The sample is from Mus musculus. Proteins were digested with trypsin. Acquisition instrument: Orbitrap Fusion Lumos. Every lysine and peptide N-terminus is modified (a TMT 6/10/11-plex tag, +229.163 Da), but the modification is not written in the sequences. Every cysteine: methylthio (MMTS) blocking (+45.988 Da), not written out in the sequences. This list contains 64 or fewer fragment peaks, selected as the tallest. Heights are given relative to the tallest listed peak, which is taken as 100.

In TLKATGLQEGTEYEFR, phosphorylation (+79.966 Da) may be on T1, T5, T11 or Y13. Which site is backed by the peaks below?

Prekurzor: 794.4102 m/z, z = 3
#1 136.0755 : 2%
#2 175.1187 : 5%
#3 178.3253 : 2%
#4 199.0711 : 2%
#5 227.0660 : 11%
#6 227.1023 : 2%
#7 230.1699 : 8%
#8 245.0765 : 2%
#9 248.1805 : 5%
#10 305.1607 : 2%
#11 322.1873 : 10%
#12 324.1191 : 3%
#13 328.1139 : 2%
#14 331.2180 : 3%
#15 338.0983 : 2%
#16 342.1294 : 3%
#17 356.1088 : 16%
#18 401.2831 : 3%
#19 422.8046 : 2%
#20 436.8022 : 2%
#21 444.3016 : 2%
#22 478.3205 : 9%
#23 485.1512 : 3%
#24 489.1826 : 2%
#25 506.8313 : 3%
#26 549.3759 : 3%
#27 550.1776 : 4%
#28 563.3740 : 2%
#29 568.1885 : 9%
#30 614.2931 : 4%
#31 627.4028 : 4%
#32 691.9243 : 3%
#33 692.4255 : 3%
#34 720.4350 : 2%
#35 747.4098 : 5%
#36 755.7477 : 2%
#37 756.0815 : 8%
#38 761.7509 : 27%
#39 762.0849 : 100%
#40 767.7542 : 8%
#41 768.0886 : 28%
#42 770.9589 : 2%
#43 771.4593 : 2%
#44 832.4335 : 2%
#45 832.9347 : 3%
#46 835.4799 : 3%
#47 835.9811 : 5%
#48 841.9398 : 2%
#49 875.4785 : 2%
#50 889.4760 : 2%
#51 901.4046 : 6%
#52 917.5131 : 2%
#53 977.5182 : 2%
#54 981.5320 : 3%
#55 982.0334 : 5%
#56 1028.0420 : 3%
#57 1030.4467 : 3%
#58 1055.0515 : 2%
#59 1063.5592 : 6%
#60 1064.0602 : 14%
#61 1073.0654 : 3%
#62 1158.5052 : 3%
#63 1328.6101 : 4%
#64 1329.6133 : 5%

What is seen for b1 at 331.2180, b3^2 at 401.2831 and b4^2 at 436.8022 fits T5 and does not fit T1. The observation of y7 at 901.4046, y8 at 1030.4467 and y11 at 1328.6101 is consistent with T5 and inconsistent with T11. Localization to T5 is in line with y4 at 614.2931, y7 at 901.4046 and y11 at 1328.6101; localization to Y13 is not. The site turns out to be T5: TLKAT(+79.97)GLQEGTEYEFR.

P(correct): 99%
Explained peaks: 136.0755 = Y immonium, 175.1187 = y1, 230.1699 = tag ion, 305.1607 = y2-NH3, 322.1873 = y2, 331.2180 = b1, 401.2831 = b3^2, 436.8022 = b4^2, 444.3016 = b2, 478.3205 = b5-H3PO4^2, 506.8313 = b6-H3PO4^2, 563.3740 = b7-H3PO4^2, 614.2931 = y4, 627.4028 = b8-H3PO4^2, 691.9243 = b9-H3PO4^2, 692.4255 = b9-H3PO4^2 13C, 720.4350 = b10-H3PO4^2, 761.7509 = p-H3PO4^3, 770.9589 = b11-H3PO4^2, 771.4593 = b11-H3PO4^2 13C, 835.4799 = b12-H3PO4^2, 835.9811 = b12-H3PO4^2 13C, 901.4046 = y7, 981.5320 = b14-H3PO4^2, 982.0334 = b14-H3PO4^2 13C, 1030.4467 = y8, 1158.5052 = y9, 1328.6101 = y11, 1329.6133 = y11 13C